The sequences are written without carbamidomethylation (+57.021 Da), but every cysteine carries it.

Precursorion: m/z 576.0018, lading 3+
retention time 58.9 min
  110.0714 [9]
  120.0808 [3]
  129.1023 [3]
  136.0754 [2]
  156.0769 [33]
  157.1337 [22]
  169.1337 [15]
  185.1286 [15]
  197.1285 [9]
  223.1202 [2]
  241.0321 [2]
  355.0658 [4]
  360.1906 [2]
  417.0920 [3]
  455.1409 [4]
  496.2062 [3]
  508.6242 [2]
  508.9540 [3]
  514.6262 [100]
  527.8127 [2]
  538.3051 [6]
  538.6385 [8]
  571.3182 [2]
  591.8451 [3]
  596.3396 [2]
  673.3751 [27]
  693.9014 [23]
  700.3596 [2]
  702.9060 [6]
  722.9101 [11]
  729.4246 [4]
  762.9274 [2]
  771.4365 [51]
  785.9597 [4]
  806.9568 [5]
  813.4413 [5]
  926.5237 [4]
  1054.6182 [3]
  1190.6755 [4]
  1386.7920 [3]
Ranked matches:
1. LAPVYQKLLERMKH, 0.99
Modified residues: none
Molecular formula: C79H132N22O19S
Intensity explained: 83%
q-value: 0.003
Neutral mass: 1724.984 Da
Peak labels:
156.0769	y1+
571.3182	y4+
700.3596	y5+
813.4413	y6+
926.5237	y7+
1054.6182	y8+
527.8127	y8++
591.8451	y9++
673.3751	y10++
722.9101	y11++
771.4365	y12++
514.6262	y12+++
806.9568	y13++
538.3051	y13+++
185.1286	b2+
785.9597	b13++
762.9274	y12-NH3++
157.1337	a2+
169.1337	int. PV-CO
197.1285	int. PV
360.1906	int. PVY
110.0714	immonium H
136.0754	immonium Y
538.6385	y13+++ iso1

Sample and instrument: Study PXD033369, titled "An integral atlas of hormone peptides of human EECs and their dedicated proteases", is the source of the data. This one is from Homo sapiens. Conditions of this sample: genotype: CPE knockout. The peptides were analyzed without enzymatic digestion. Spectra from Orbitrap Exploris 480.